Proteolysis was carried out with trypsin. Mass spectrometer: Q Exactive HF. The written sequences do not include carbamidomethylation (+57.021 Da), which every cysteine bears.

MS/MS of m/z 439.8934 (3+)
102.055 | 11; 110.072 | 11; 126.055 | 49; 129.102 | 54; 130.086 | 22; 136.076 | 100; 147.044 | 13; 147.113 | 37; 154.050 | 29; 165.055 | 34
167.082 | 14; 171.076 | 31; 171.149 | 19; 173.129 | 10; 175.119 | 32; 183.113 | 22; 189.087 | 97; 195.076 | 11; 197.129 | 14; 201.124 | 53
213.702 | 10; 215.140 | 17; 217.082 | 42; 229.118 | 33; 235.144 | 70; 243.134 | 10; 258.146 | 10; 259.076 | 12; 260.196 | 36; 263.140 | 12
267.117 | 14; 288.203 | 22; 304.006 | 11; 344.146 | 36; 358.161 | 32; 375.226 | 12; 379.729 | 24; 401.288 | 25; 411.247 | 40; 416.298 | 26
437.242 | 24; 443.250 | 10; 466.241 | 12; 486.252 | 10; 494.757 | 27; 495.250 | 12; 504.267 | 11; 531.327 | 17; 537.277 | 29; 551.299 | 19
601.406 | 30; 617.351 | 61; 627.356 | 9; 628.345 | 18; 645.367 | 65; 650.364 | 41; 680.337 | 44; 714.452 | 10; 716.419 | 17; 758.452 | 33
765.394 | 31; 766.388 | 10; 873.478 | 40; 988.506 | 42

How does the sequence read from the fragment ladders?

The precursor, m/z 439.8934 with charge state 3+, has neutral mass 1316.658 Da.

y fragments, read from the C-terminus, starting with one water and one proton (19.018):
y1 147.113: +128.095 = K
y2 260.196: +113.083 = L/I
y3 416.298: +156.102 = R
y4 531.327: +115.029 = D
y5 645.367: +114.040 = N
y6 758.452: +113.085 = L/I
y7 873.478: +115.026 = D
y8 988.506: +115.028 = D
Whole peptide (MH+) minus the last y ion: 329.16 = an unread stretch

These steps get as far as [gap 329.16]DDLNDRLK, leaving the gaps open. Any L could be I.

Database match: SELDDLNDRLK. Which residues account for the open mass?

329.16 = SEL (calculated 329.159)
The peptide's calculated mass is 1316.657 Da.

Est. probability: 99%
Matched peaks: 102.055 -> imm. E, 129.102 -> y(1)-H2O, 130.086 -> y(1)-NH3, 147.113 -> y(1), 189.087 -> a(2), 217.082 -> b(2), 260.196 -> y(2), 344.146 -> int(LDD), 358.161 -> int(ELD), 379.729 -> y(6)^2, 416.298 -> y(3), 437.242 -> y(7)^2, 494.757 -> y(8)^2, 531.327 -> y(4), 551.299 -> y(9)^2, 627.356 -> y(5)-H2O, 628.345 -> y(5)-NH3, 645.367 -> y(5), 758.452 -> y(6), 873.478 -> y(7), 988.506 -> y(8)
Likely co-fragmented peptide: YVLEDIK [z=2] - 263.140 -> b(2), 375.226 -> y(3), 504.267 -> y(4), 617.351 -> y(5), 716.419 -> y(6)